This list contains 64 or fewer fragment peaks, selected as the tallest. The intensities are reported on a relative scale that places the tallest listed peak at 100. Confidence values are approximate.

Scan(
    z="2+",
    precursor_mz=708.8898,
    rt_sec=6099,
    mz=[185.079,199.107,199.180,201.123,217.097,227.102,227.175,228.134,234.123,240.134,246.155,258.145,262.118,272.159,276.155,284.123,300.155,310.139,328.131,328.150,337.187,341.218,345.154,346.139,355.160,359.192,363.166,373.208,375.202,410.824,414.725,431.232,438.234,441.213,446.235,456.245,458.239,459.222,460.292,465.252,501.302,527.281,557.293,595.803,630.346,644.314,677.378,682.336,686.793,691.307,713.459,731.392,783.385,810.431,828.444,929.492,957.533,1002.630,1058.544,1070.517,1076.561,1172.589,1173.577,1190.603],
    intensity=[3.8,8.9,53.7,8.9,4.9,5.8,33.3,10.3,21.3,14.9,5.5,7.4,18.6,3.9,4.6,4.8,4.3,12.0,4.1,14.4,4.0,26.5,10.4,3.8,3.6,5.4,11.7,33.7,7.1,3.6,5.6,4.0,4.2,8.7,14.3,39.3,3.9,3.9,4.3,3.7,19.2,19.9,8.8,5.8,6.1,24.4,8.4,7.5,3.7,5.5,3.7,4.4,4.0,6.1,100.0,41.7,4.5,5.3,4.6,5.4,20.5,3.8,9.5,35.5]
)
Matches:
  LLNFTPTEKPEK [99%]
PTMs: none | Molecular formula: C65H105N15O20 | Monoisotopic mass: 1415.7660 Da | Bonds covered: 9 of 11 | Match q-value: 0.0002 | From protein: Uncharacterized protein (CT1900, Q8KB89) | Protein positions: 337-348 | Taxon: Chlorobaculum tepidum | Measured neutral mass: 1415.765 Da | Specificity: one end was not made by the enzyme | Order not shown by the fragments: E11-K12
Ion assignments: y2 276.155; y3 373.208; y4 501.302; y5 630.346; y6 731.392; y7 828.444; y7(2+) 414.725; y8 929.492; y8(2+) 465.252; y9 1076.561; y10 1190.603; y10(2+) 595.803; b2 227.175; b3 341.218; y2-18 258.145; y7-18 810.431; y8-18(2+) 456.245; y9-18 1058.544; y10-18 1172.589; y10-17 1173.577; a2 199.180; internal TP 199.107; internal PE 227.102; internal LN 228.134; internal NF-28 234.123; internal NF 262.118; internal TPT 300.155; internal PTE-18 310.139; internal PTE 328.150; internal NFT-18 345.154; internal TEK 359.192; internal NFT 363.166; internal LNF 375.202; internal PTEKPE 682.336

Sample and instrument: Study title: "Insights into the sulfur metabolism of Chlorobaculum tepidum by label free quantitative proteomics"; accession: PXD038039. Organism of origin: Chlorobaculum tepidum TLS. The sample: material: whole cell lysate; time: 40 hours post incubation. Digestion was done with trypsin. The experiment used HCD for fragmentation.